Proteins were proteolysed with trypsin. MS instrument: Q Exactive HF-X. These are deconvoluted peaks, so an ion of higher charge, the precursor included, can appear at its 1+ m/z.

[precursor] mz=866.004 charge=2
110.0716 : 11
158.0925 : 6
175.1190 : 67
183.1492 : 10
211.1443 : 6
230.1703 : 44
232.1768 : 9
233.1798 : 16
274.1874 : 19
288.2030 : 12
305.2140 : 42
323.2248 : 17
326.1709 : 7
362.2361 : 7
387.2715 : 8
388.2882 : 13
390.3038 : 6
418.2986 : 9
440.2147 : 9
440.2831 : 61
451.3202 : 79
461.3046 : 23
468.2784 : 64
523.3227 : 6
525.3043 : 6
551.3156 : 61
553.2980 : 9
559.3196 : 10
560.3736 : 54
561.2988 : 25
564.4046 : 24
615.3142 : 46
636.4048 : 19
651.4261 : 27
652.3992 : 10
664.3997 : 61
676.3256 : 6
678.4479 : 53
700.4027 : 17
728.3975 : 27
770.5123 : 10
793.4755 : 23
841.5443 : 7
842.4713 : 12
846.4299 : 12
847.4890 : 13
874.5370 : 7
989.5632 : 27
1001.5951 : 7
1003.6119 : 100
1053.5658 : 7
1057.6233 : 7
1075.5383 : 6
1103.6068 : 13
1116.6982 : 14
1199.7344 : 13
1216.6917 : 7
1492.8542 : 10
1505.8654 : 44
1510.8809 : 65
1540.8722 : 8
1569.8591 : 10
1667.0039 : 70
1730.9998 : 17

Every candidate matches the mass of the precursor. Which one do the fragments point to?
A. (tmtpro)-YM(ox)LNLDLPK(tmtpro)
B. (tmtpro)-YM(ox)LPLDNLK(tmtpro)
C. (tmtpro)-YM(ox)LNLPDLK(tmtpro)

Answer: B ((tmtpro)-YM(ox)LPLDNLK(tmtpro)). Count of matched b and y ions: 6 for A, 10 for B and 7 for C.

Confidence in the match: 99%
Peak identities: y(1) (451.3202) | y(2) (564.4046) | y(3) (678.4479) | y(4) (793.4755) | y(6) (1003.6119) | y(7) (1116.6982) | b(1) (468.2784) | b(2) (615.3142) | b(3) (728.3975) | b(6) (1053.5658) | y(8)-CH4SO (1199.7344) | b(2)-CH4SO (551.3156) | b(3)-CH4SO (664.3997) | b(5)-CH4SO (874.5370) | b(6)-CH4SO (989.5632) | b(7)-CH4SO (1103.6068) | b(8)-CH4SO (1216.6917) | a(1) (440.2831) | a(3) (700.4027) | prec (1730.9998) | int PLD (326.1709) | int PLDN (440.2147) | int PLDNL (553.2980) | intact tag (305.2140)